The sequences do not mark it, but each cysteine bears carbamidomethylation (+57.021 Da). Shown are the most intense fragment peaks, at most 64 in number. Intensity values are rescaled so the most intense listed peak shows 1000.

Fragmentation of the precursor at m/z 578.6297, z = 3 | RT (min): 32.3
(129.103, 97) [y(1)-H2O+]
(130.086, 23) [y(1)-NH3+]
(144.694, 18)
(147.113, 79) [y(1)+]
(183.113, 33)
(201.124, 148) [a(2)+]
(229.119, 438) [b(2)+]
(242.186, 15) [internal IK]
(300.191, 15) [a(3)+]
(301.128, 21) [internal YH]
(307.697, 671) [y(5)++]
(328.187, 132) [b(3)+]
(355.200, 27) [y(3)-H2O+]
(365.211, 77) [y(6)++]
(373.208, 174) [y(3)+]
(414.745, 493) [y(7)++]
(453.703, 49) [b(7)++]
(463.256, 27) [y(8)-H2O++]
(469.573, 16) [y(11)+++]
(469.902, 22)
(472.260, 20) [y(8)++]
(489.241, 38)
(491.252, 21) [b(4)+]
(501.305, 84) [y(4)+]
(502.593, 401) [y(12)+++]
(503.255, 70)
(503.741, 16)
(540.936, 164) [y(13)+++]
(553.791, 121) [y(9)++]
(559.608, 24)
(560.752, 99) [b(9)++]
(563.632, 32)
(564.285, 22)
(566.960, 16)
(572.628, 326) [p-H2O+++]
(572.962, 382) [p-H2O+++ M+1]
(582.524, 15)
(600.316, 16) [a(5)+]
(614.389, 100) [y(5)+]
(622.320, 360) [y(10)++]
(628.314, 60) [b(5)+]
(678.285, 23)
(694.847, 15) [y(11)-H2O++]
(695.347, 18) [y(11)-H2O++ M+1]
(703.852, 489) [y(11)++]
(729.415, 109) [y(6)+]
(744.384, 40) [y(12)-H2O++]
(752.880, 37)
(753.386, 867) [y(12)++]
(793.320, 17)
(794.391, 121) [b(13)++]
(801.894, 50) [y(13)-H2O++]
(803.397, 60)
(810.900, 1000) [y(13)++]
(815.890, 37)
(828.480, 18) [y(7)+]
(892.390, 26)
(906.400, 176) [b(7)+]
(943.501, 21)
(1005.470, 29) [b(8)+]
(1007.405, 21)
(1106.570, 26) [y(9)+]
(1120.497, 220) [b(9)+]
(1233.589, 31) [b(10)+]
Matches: {"IDVYHYDVDIKPEK": "secure"}
Modified residues: none | Formula: C80H120N18O25 | Theoretical neutral mass: 1732.8672 Da | Share of listed intensity explained: 93% | Observed mass: 1732.867 Da

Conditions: The data were collected using HCD fragmentation. No biological sample was used; the peptides were synthesised.